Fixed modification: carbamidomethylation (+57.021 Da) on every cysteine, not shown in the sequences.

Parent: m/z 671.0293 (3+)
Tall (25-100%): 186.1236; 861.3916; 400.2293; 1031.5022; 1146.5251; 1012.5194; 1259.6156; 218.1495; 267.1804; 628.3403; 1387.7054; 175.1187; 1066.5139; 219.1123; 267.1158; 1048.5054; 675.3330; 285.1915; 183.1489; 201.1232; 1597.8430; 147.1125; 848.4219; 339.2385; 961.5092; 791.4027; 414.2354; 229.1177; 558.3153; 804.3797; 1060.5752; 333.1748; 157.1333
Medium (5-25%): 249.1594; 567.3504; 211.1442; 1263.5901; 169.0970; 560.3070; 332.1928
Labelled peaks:
ion	m/z
y1 +K	147.1125
y2 +A	218.1495
y3 +N	332.1928
y5 +DL	560.3070
y6 +N(deam)	675.3330
y7 +E	804.3797
y8 +G	861.3916
y10 +GL	1031.5022
y11 +D	1146.5251
y12 +L	1259.6156
y13 +K	1387.7054
y15 +PL	1597.8430
b2 +GK	186.1236
b3 +V	285.1915
b4 +E	414.2354
y2-NH3	201.1232
b2-NH3	169.0970
b3-H2O	267.1804
internal PL-CO	183.1489
internal PL	211.1442
internal VE	229.1177
internal PLK	339.2385
internal PLKLD	567.3504
Best match: GKVEPLKLDGLGEN(deam)DLNAK
Confidence: 0.90
Close rivals: GKVEPLKLDGLGENDLN(deam)AK (prob. 0.10)
Same sequence; the site is what is uncertain.
Modifications: deamidation on N14
Elemental formula: C87H147N23O31
Theoretical neutral mass: 2010.0633 Da
Mass error: +1.4 ppm
Share of listed intensity explained: 60%
Bond coverage: 14 of 18
Precursor neutral mass: 2010.066 Da
Residues whose order the peaks leave open: G1-K2, P5-L6, G10-L11, D15-L16

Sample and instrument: Taxon: Schistosoma mansoni. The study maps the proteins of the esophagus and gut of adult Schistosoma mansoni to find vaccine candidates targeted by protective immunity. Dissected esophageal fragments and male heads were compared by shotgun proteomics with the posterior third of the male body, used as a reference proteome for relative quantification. The sample: material: male posterior third (back end); time: adult, 45 days after mouse infection; sex: male. Protein digestion was performed with trypsin.